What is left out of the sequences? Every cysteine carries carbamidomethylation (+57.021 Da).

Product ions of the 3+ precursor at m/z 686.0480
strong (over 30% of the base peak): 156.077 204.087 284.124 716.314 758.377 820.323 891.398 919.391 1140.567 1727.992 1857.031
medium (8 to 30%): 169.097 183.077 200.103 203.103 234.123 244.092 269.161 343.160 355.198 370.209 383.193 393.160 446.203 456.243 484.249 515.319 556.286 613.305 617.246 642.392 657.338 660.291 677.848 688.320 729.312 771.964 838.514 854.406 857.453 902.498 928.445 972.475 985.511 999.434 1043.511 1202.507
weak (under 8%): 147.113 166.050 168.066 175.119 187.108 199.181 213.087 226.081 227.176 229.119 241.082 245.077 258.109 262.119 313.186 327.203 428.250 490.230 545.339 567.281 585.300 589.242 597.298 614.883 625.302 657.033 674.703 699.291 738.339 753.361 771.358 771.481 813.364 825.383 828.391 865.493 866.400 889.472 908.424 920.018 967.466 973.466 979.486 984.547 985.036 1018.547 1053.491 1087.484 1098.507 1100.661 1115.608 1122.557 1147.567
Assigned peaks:
* 147.113 = y1
* 1100.661 = y9
* 614.883 = y10++
* 1727.992 = y15
* 1857.031 = y16
* 200.103 = b2
* 920.018 = y16-H2O++
* 183.077 = b2-NH3
Match: AQEGEEALKTQLLQELKK [highly likely, 90%]
Mods: none
Elemental formula: C89H154N24O31
Calculated mass: 2055.1212 Da
Precursor error: +0.5 ppm
Intensity explained: 12%
Bonds covered: 5 of 17
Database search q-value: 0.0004
Source protein: CLIC N-terminal domain-containing protein (NEMVEDRAFT_v1g242968, A7S5C0)
Protein positions: 131-148
Taxon: Nematostella vectensis
Measured neutral mass: 2055.122 Da

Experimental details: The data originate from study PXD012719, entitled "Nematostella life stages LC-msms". Origin (species): Nematostella vectensis. Proteins were subjected to digestion with trypsin. Data acquired on Q Exactive. The peak lists were processed by MaxQuant, which moves fragments of known charge to their 1+ m/z.